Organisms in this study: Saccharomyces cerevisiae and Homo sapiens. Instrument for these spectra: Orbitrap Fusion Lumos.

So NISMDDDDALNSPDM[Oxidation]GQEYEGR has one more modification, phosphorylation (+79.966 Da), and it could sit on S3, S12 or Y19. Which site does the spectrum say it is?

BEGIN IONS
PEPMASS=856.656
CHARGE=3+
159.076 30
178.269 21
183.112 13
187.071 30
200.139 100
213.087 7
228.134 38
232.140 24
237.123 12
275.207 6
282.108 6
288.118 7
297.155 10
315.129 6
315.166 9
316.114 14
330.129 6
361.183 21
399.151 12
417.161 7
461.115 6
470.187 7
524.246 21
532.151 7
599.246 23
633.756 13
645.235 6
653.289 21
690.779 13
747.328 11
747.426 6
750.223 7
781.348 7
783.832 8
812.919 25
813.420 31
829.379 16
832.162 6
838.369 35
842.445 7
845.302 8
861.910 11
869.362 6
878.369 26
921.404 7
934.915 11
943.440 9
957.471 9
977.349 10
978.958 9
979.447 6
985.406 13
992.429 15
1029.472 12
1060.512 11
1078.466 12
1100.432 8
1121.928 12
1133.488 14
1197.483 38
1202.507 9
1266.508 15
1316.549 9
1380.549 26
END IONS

y10(2+) at 599.246, y7 at 838.369 and y10 at 1197.483 will fit S12 but will not fit Y19. For b3 at 315.166 and b9 at 977.349, S12 gives a match and placement on S3 gives none. Site: S12. Peptide: NISMDDDDALNS[Phospho]PDM[Oxidation]GQEYEGR.

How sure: 0.99
Peak identities:
m/z 159.076: int(DA-28)
m/z 187.071: int(DA)
m/z 200.139: a2
m/z 213.087: int(PD)
m/z 228.134: b2
m/z 232.140: y2
m/z 297.155: b3-18
m/z 315.129: int(GQE)
m/z 315.166: b3
m/z 361.183: y3
m/z 461.115: int(DDDD)
m/z 524.246: y4
m/z 599.246: y10(2+)
m/z 633.756: y11-98(2+)
m/z 653.289: y5
m/z 690.779: y12-98(2+)
m/z 781.348: y6
m/z 838.369: y7
m/z 921.404: y8-64
m/z 977.349: b9
m/z 985.406: y8
m/z 1100.432: y9
m/z 1121.928: y20-98(2+)
m/z 1133.488: y10-64
m/z 1197.483: y10
m/z 1266.508: y11-98
m/z 1380.549: y12-98